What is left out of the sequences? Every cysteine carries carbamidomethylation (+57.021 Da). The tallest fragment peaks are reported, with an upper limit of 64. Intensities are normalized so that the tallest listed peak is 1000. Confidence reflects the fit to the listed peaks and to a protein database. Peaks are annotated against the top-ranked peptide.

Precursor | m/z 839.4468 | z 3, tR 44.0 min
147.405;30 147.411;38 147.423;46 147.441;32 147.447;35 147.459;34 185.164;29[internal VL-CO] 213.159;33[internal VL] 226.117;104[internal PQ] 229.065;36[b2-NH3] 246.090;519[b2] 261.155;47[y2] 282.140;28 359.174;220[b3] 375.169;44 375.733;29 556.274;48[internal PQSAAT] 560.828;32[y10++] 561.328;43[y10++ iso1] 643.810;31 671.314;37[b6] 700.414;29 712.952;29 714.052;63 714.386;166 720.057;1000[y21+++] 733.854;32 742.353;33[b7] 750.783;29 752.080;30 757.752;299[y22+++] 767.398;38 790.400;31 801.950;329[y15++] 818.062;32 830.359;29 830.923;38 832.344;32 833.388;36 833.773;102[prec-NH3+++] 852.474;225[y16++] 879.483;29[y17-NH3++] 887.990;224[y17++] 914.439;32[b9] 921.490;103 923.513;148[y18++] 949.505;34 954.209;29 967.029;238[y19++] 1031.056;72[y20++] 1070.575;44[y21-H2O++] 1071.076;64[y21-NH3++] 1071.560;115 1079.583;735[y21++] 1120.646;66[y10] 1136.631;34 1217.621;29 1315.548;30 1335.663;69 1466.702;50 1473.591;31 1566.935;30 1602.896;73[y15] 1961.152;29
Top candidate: MNLPQSAATPALSNPHLTAVLQNK
P(correct): 90%
Could also be: none found
PTMs: none
Chemical formula: C109H182N32O34S
Precursor mass error: -1.2 ppm
Backbone bonds with an ion: 10 of 23
Measured neutral mass: 2515.319 Da

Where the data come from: Experimental condition: run type: standard. Fragmented using HCD. No biological sample was used; the peptides were synthesised.